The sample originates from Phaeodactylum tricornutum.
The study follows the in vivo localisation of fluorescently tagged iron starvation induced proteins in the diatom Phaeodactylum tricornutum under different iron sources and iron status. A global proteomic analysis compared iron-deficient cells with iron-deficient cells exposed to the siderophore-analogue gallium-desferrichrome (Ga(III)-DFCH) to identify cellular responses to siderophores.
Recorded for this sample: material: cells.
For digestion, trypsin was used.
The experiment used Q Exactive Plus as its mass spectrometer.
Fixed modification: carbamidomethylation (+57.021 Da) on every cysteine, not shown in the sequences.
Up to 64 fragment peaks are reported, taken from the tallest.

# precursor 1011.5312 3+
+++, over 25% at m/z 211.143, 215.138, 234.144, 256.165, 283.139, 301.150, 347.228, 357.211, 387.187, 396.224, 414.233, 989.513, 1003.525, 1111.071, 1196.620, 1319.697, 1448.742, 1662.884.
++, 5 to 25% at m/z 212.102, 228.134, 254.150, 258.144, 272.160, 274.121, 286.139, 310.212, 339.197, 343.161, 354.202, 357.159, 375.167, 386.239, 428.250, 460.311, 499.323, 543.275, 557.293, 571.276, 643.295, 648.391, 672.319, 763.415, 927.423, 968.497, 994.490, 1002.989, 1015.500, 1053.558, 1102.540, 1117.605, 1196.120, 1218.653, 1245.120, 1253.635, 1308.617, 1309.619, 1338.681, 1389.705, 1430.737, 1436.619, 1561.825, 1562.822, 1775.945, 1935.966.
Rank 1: AAITGIDGIDGICLTIETTKPEDSTILSK - 99%
Mods: only the fixed ones | Chemical formula: C130H222N32O48S | Explained intensity: 73% | From protein: Plastid lipid-associated protein/fibrillin conserved domain-containing protein (PTTT1_LOCUS7408, A0A8J9RZW3) | Organism: Phaeodactylum tricornutum
Annotation: [(215.138, "internal-IT"), (234.144, "y2"), (254.150, "internal-ITG-H2O"), (256.165, "b3"), (272.160, "internal-ITG"), (274.121, "internal-IC"), (286.139, "internal-GID"), (343.161, "internal-GIDG"), (347.228, "y3"), (357.159, "internal-CLT-H2O"), (357.211, "b4"), (375.167, "internal-CLT"), (386.239, "a5"), (387.187, "internal-TGID"), (396.224, "b5-H2O"), (414.233, "b5"), (428.250, "internal-TTKP"), (460.311, "y4"), (643.295, "internal-PEDSTI"), (648.391, "y6"), (763.415, "y7"), (968.497, "y17^2"), (989.513, "y9"), (1053.558, "y19^2"), (1102.540, "y20-NH3^2"), (1111.071, "y20^2"), (1117.605, "y10"), (1196.120, "y22^2"), (1196.620, "y22^2 13C"), (1218.653, "y11"), (1245.120, "y23-NH3^2"), (1253.635, "y23^2"), (1319.697, "y12"), (1338.681, "y25^2"), (1430.737, "y13-H2O"), (1448.742, "y13"), (1561.825, "y14"), (1562.822, "y14 13C"), (1662.884, "y15"), (1775.945, "y16")]